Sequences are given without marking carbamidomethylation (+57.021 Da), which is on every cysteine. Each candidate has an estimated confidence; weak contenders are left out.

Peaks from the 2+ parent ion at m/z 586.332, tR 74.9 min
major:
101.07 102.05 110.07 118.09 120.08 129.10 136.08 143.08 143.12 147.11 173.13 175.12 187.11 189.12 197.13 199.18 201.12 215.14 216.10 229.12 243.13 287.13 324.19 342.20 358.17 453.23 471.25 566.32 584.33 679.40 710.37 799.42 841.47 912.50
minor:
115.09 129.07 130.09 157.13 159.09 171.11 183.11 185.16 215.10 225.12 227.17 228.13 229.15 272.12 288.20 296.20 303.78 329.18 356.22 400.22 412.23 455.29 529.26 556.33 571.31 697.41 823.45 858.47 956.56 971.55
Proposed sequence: ELVEIISGAAAV
P(correct): 99%
Modified residues: none
Calculated mass: 1170.6496 Da
Explained intensity: 45%
Backbone bonds with an ion: 9 of 11
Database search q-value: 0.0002
Annotated peaks: [(102.05, "a1"), (118.09, "y1"), (171.11, "y2-H2O"), (189.12, "y2"), (215.14, "a2"), (216.10, "internal SGA"), (225.12, "b2-H2O"), (243.13, "b2"), (287.13, "internal SGAA"), (324.19, "b3-H2O"), (329.18, "internal ISGA"), (342.20, "b3"), (356.22, "internal EII"), (453.23, "b4-H2O"), (455.29, "internal LVEI"), (471.25, "b4"), (556.33, "a5"), (566.32, "b5-H2O"), (584.33, "b5"), (679.40, "b6-H2O"), (697.41, "b6"), (823.45, "b8-H2O"), (841.47, "b8"), (912.50, "b9")]

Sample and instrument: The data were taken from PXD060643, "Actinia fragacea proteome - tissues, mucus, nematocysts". The material is from Actinia fragacea. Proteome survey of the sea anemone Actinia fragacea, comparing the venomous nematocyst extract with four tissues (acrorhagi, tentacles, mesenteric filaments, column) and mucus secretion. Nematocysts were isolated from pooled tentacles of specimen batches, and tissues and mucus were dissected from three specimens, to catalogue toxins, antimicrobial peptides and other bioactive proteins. Experimental condition: material: nematocysts; extract: SDT buffer protein extract, trypsin digest. Protein digestion was performed with trypsin. Instrument for these spectra: Q Exactive HF.